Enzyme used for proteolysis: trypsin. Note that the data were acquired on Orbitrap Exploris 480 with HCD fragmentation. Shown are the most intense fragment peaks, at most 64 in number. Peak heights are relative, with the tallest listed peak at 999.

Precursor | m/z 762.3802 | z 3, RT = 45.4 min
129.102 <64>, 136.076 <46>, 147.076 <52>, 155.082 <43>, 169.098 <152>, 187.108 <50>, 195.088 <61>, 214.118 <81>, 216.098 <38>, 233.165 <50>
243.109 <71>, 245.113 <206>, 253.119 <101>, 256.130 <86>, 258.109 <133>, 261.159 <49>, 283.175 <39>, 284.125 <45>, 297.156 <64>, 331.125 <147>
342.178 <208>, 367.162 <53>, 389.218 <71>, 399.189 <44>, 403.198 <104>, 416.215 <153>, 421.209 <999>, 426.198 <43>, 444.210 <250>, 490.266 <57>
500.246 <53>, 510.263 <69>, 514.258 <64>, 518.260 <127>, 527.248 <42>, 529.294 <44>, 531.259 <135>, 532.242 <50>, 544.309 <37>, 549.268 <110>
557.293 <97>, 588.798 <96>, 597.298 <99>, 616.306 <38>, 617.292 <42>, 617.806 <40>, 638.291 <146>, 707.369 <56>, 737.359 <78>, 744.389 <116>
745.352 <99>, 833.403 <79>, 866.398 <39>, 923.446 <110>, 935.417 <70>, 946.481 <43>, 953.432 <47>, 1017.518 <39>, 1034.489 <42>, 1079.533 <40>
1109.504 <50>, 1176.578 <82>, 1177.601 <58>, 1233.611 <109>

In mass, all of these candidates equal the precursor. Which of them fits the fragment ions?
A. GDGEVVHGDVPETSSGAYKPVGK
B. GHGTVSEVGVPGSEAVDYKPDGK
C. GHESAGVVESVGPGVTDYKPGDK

Best fit: C

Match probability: 0.90
Peak labels: 129.102: y1-H2O, 136.076: immonium Y, 195.088: b2, 216.098: internal SAG, 245.113: y2-NH3, 283.175: internal KPG, 389.218: internal YKP, 399.189: y4-NH3, 416.215: y4, 531.259: y10-H2O 2+, 544.309: y5, 588.798: y11 2+, 638.291: b7, 707.369: y6, 737.359: b8, 866.398: b9, 923.446: y8, 935.417: b10-H2O, 953.432: b10, 1034.489: b11-H2O, 1079.533: y10, 1176.578: y11, 1233.611: y12